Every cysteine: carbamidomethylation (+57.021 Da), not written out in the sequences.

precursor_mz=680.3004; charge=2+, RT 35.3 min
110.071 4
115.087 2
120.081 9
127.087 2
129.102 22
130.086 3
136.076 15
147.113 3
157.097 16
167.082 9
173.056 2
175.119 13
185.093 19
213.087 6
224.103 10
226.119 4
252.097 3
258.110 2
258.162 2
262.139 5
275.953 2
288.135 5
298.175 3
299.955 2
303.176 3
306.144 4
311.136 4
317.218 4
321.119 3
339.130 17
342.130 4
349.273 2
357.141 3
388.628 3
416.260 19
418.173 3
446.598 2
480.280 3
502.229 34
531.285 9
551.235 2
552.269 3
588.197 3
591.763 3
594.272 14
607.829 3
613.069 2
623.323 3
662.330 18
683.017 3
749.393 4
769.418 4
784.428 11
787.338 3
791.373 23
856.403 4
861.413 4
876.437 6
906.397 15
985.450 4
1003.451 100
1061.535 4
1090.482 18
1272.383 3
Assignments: 157.097 internal PS-CO, 167.082 internal PS-H2O, 173.056 b2+, 175.119 y1+, 185.093 internal PS, 213.087 internal PD, 252.097 b3-H2O+, 303.176 y2+, 339.130 b4-H2O+, 342.130 internal PDE, 357.141 b4+, 416.260 y3+, 502.229 y8++, 531.285 y4+, 588.197 internal PDEMD, 594.272 y10++, 662.330 y5+, 791.373 y6+, 906.397 y7+, 985.450 y8-H2O+, 1003.451 y8+, 1090.482 y9+
Top hit: N(+0.98)GPSPDEMDIQR, probability 99%
Mods: deamidation on N1 | Error: +6.6 ppm | Explained intensity: 65% | Bond coverage: 10 of 11 | Source protein: Ena/VASP-like protein (EVL, Q9UI08) | Position in protein: 127-138 | Taxon: Homo sapiens | Measured neutral mass: 1358.586 Da | Order not fixed by the main ion series: N1-G2

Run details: Sample from Homo sapiens. Fragmentation technique: HCD.